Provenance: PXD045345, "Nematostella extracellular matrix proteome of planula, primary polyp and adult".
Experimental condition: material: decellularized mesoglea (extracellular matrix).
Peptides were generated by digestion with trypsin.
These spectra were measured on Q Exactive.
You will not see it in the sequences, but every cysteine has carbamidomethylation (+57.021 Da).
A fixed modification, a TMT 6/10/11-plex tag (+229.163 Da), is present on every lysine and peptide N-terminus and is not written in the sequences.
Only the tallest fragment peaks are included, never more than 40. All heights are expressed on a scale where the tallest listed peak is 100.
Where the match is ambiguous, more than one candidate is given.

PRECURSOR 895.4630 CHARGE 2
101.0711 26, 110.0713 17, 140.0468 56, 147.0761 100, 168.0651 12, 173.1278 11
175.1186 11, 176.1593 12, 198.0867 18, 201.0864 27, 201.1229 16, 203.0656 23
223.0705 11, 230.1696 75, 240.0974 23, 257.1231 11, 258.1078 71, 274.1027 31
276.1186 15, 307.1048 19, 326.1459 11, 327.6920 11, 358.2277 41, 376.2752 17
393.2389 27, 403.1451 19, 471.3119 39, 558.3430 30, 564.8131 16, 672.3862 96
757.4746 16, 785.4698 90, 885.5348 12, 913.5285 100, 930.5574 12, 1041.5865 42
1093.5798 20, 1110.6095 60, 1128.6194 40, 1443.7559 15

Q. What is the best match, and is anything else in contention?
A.
  QISNLQQSISDAEQ, 0.99

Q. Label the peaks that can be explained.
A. 101.07 immonium Q, 147.08 y1, 173.13 internal IS-CO, 201.09 internal AE, 201.12 internal IS, 203.07 internal SD, 230.17 intact tag, 257.12 internal QQ, 258.11 y2-H2O, 274.10 internal SDA, 276.12 y2, 358.23 b1, 403.15 internal SDAE, 471.31 b2, 558.34 b3, 672.39 b4, 757.47 a5, 785.47 b5, 885.53 a6, 913.53 b6, 1041.59 b7, 1110.61 b8-H2O, 1128.62 b8, 1443.76 b11

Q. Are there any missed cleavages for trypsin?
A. No site was missed.

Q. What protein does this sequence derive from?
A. Keratin, type II cytoskeletal 1 (KRT1, P04264, Homo sapiens), residues 418 to 431.

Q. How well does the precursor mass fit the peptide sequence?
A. The m/z calculates to 895.4601, so the error is +3.2 ppm.